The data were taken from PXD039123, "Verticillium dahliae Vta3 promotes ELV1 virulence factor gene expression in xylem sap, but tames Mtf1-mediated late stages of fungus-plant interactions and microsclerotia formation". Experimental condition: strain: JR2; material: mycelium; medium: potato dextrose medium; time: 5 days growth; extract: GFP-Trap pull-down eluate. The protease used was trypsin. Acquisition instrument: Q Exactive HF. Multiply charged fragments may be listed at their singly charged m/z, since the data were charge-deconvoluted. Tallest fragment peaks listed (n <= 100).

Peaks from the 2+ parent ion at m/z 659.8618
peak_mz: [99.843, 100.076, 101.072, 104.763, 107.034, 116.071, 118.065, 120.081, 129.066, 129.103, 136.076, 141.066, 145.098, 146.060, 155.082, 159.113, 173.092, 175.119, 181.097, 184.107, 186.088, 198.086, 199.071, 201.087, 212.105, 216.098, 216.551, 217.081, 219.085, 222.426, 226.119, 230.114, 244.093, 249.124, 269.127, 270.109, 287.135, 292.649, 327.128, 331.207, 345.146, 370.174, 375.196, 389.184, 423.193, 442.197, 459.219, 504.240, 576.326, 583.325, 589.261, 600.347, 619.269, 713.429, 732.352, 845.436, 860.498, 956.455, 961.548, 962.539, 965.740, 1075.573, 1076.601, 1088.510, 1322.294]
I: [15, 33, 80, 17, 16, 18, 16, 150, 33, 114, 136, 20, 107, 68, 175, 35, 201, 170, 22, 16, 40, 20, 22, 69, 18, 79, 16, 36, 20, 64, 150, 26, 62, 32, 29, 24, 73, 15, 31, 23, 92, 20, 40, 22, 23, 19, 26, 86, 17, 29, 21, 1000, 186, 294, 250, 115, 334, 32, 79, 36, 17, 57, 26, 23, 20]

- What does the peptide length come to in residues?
  Residue count: 13.

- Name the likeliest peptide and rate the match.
  ATANTFIPATGVR, probability 99%

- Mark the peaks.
  600.347 y6, 860.498 y8, 713.429 y7, 173.092 b2, 155.082 b2-H2O, 175.119 y1, 226.119 b3-H2O, 120.081 immonium F, 145.098 a2, 216.098 int. NT, 961.548 y9, 287.135 int. TAN, 186.088 int. AN, 249.124 int. TF, 583.325 y6-NH3, 459.219 b5, 230.114 int. ATG, 331.207 y3, 589.261 b6-NH3, 198.086 int. NT-H2O, 442.197 b5-NH3, 212.105 int. ATG-H2O

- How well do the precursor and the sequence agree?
  Taking 659.8593 as the calculated m/z, the error equals +3.7 ppm.

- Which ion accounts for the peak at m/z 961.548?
  m/z 961.548: y9, the last 9 residues (TFIPATGVR), charge 1+.